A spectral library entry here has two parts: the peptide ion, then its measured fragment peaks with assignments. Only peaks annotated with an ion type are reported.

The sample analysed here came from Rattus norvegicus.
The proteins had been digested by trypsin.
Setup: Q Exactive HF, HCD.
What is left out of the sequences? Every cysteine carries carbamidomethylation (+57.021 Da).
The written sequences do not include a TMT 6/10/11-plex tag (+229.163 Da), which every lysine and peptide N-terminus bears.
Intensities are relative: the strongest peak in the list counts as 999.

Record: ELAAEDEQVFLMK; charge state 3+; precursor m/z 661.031
101.072	190	Q immonium
102.055	383	E immonium
120.081	711	F immonium
227.066	58	int(ED-H2O)
230.115	61	int(EQ-CO)
230.170	303	whole tag
240.098	117	int(EQ-H2O)
245.077	397	int(ED)
258.109	75	int(EQ)
316.114	83	int(AED)
359.212	67	b1
373.134	94	int(DEQ)
376.276	847	y1
472.298	109	b2
507.317	999	y2
543.335	368	b3
614.373	475	b4
620.402	584	y3
743.416	533	b5
767.470	778	y4
858.442	576	b6
866.539	123	y5
987.485	302	b7
1115.541	386	b8
1214.617	94	b9
Conf.: confident, 99%